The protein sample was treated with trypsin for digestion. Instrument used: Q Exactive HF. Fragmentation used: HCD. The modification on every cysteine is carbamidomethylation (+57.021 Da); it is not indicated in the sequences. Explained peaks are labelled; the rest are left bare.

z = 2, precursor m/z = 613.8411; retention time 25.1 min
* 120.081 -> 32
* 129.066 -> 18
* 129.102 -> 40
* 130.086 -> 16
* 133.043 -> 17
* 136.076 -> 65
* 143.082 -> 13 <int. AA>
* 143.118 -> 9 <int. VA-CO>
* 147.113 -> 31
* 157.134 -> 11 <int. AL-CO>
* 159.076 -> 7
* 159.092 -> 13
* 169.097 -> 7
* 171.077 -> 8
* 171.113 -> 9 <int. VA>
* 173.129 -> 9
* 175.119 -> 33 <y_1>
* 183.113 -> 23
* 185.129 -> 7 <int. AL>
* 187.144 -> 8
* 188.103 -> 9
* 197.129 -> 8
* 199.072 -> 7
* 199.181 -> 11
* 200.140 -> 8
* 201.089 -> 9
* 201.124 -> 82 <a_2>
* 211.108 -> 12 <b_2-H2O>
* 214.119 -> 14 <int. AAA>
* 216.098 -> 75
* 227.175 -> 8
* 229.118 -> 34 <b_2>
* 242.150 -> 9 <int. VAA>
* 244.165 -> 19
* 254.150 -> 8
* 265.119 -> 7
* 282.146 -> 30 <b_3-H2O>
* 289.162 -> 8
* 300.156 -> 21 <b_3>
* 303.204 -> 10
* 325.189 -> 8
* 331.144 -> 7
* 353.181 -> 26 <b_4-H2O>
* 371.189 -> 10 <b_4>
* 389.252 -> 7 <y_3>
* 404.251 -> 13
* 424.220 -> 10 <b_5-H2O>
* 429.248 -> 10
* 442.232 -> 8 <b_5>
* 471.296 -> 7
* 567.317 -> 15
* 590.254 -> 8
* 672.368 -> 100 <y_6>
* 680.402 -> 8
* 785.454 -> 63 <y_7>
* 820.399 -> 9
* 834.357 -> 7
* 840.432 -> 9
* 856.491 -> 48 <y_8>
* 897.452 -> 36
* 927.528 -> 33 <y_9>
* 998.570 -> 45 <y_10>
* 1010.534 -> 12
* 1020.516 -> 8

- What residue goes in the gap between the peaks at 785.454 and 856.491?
  Difference 71.037, in line with alanine (A) (residue mass 71.037).

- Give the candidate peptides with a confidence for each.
  1. EVAAALGPETIR | secure, 99%

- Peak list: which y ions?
  y1, y3, y6, y7, y8, y9 and y10.

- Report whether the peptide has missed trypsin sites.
  No missed sites.

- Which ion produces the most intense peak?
  It is y_6 at m/z 672.368: the last 6 residues (GPETIR), charge 1+.